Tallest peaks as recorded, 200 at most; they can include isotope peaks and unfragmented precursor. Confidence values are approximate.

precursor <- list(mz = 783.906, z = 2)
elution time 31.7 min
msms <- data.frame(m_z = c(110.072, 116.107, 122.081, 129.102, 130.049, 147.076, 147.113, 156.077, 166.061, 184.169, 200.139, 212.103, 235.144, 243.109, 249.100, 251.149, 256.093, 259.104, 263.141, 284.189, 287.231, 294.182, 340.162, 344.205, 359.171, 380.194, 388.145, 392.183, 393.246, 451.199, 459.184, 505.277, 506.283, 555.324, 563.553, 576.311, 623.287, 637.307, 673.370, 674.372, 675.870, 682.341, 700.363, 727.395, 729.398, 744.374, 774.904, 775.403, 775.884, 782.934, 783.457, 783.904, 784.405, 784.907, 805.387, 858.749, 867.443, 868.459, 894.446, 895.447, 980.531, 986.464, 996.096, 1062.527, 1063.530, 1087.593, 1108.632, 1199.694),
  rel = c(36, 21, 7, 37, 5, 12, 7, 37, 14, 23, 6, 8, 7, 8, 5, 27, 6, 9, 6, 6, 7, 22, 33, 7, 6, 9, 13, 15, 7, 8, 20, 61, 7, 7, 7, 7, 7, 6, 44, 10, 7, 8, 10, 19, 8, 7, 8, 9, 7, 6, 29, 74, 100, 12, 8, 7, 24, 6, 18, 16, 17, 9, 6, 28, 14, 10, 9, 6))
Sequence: (ac)-SSGNAKIGHPAPNFK
Match probability: 0.99
Formula: C69H107N21O21
Theoretical neutral mass: 1565.7950 Da
Bonds covered: 11 of 14
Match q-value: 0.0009
Species: Homo sapiens
Observed mass: 1565.797 Da
Order taken from the database: G3-N4, G8-H9, P12-N13
Peak labels: 110.072 [imm(H)], 129.102 [y1-18], 130.049 [b1], 147.113 [y1], 200.139 [internal AK], 212.103 [internal PN], 243.109 [internal GNA], 256.093 [b3-18], 259.104 [internal SGN], 294.182 [y2], 359.171 [internal PNF], 380.194 [internal PAPN], 388.145 [b4], 459.184 [b5], 505.277 [y4], 506.283 [y4 isotope], 576.311 [y5], 637.307 [b13^2], 673.370 [y6], 674.372 [y6 isotope], 675.870 [y13^2], 682.341 [b7-18], 700.363 [b7], 774.904 [precursor-18^2], 775.403 [precursor-17^2], 783.904 [precursor^2], 784.405 [precursor^2 isotope], 784.907 [precursor^2 2nd isotope], 867.443 [y8], 894.446 [b9], 895.447 [b9 isotope], 980.531 [y9], 1062.527 [b11], 1063.530 [b11 isotope], 1108.632 [y10]

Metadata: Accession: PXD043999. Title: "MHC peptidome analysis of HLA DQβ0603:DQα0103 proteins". Source species: Homo sapiens. Sample details: material: EBV-transformed B cell line, HLA-DQ peptidome. No protease was used to prepare these peptides. Measured on Q Exactive (HCD).